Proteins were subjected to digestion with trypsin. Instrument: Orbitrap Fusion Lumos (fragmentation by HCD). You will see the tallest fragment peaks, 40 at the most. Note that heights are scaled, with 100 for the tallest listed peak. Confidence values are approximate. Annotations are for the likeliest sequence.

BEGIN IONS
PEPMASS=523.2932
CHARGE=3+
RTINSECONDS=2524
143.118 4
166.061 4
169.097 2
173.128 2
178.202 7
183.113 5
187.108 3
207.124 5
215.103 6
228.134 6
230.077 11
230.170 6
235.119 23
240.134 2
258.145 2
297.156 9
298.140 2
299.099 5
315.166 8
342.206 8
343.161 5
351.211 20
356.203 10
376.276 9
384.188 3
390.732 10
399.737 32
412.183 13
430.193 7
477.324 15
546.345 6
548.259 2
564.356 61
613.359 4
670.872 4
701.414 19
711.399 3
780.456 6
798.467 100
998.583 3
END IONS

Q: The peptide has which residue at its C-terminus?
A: K, that is, lysine.

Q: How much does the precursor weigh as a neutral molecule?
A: Take the m/z, subtract 1.00728, multiply what remains by 3, and you get 1566.858 Da.

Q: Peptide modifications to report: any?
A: Yes. The peptide carries the following: a TMT 6/10/11-plex tag on K14.

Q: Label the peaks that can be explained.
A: 798.467 y5, 564.356 y3, 399.737 y5(2+), 235.119 PH internal, 351.211 y4(2+), 701.414 y4, 477.324 y2, 230.077 DGG internal, 390.732 y5-H2O(2+), 376.276 y1, 315.166 a4, 342.206 y4-H2O(2+), 780.456 y5-H2O, 546.345 y3-H2O, 215.103 VD internal, 230.170 cleaved tag, 228.134 b3, 207.124 PH-CO internal, 343.161 b4, 670.872 y11(2+), 613.359 y10(2+), 998.583 y7, 187.108 VD-CO internal, 711.399 y12-H2O(2+), 240.134 GLS-H2O internal, 258.145 GLS internal

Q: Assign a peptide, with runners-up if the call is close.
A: GAVDGGLSIPHSTK[TMT6plex]
Confidence: firm, 99%

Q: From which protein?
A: Large ribosomal subunit protein uL18 (Rpl5, P47962), residues 165 to 178.

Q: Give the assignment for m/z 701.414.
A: Assignment for m/z 701.414: y4, i.e. the last 4 residues (HSTK), charge 1+.

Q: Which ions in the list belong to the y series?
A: y1, y2, y3, y4, y5, y7, y10 and y11.

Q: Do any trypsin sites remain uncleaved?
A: No site was missed.